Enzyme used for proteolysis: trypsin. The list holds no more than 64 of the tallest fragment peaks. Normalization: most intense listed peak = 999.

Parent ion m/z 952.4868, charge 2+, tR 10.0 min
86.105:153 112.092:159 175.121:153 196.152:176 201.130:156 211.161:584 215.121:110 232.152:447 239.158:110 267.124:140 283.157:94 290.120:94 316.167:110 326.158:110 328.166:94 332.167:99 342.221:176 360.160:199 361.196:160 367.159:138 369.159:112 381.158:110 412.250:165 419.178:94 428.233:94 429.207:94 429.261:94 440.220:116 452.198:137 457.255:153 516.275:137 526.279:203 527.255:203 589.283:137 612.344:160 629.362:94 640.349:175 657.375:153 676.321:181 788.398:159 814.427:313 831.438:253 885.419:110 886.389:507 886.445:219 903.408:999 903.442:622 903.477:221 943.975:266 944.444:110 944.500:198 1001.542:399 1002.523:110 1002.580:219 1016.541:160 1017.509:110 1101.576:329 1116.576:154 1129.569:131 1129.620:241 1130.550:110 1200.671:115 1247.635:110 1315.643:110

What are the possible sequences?
RVNSSLMDLLVSVEEGR (confident)

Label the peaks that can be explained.
903.442	b8
943.975	parent-NH3++
1129.620	b10
526.279	b5-H2O
527.255	b5-NH3
360.160	internal LMD
676.321	y6
342.221	a3
640.349	b6-NH3
1016.541	b9
788.398	b7
1116.576	y10
175.121	y1
457.255	b4
657.375	b6
589.283	y5
440.220	b4-NH3
885.419	b8-H2O
1247.635	y11
332.167	internal SLM
429.261	a4

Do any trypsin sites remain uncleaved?
Yes: after R1 (1 in all).

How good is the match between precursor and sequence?
Error -12.7 ppm vs. calculated m/z 952.4989.

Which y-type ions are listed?
y1, y5, y6, y10 and y11.

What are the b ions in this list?
b4, b6, b7, b8, b9 and b10.